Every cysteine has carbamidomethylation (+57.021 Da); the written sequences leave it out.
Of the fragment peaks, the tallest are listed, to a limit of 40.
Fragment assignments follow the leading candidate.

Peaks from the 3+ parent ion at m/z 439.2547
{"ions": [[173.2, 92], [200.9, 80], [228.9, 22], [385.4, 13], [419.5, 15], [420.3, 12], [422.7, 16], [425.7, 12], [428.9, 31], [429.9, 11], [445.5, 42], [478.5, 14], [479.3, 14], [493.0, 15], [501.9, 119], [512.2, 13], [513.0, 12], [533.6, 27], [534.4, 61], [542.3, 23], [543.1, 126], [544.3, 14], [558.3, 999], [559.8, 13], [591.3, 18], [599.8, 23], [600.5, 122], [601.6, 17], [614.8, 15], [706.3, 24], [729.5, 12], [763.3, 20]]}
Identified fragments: 558.3 = y10(2+); 501.9 = y9(2+); 173.2 = a2; 542.3 = y5-NH3
Candidates:
1) SLLEADKVELAK (fairly confident, 90%)
Mods: none; Molecular formula: C58H102N14O20; Calculated mass: 1314.7395 Da; Precursor mass error: +2.1 ppm; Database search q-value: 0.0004; From protein: Phosphoglycerate kinase (pgk, A0A2T5IN96); Location: 241-252; Neutral mass: 1314.742 Da

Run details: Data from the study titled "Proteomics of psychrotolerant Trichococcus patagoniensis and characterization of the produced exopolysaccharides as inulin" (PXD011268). In terms of species, the sample is from Trichococcus patagoniensis. The sample: strain: DSM 18806T; material: cells; treatment: growth at 30 °C; extract: French press lysate, in-gel tryptic digest; fraction: gel slice c. Enzyme used for proteolysis: trypsin. Instrument: LTQ Orbitrap (fragmentation by CID). Fragment masses are of low resolution, good to about 0.5 m/z.